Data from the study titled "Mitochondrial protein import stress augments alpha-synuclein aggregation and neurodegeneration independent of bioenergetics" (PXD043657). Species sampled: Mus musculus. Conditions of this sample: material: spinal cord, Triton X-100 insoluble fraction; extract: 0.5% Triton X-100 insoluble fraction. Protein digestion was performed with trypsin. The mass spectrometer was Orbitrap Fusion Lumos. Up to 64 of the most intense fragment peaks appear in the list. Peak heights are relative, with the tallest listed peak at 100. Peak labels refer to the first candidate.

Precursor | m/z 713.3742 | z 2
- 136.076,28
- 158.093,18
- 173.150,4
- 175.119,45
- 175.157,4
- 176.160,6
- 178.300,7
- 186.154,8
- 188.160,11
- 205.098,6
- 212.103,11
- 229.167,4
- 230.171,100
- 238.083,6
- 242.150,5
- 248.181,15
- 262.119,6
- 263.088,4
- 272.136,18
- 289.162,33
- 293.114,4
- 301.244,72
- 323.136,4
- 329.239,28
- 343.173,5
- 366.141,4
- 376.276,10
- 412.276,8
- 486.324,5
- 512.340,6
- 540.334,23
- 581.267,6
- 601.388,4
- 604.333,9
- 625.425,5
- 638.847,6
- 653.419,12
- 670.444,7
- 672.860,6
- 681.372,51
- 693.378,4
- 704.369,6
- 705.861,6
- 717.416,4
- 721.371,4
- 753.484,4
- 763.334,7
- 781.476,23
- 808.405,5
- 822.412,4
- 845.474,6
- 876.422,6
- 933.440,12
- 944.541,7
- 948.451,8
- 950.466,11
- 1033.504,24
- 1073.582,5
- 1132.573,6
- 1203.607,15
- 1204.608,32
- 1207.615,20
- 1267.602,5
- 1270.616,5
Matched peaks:
175.119 y(1)
289.162 y(2)
581.267 y(4)
822.412 y(6)
950.466 y(7)
329.239 b(1)
604.333 b(3)
717.416 b(4)
845.474 b(5)
158.093 y(1)-NH3
272.136 y(2)-NH3
933.440 y(7)-NH3
1033.504 y(8)-CH4SO
412.276 b(2)-CH4SO
540.334 b(3)-CH4SO
653.419 b(4)-CH4SO
781.476 b(5)-CH4SO
944.541 b(6)-CH4SO
1073.582 b(7)-CH4SO
301.244 a(1)
681.372 prec-CH4SO++
704.369 prec-H2O++
136.076 Imm-Y
230.171 cleaved tag
Best candidate: (tmt)-VM(ox)QLQYENR (99%)
Mods: a TMT 6/10/11-plex tag on the N-terminus and oxidation on M2; Elemental formula: C58[13C]4H101N16[15N]O19S; Error: +3.8 ppm; Share of listed intensity explained: 66%; Measured neutral mass: 1424.734 Da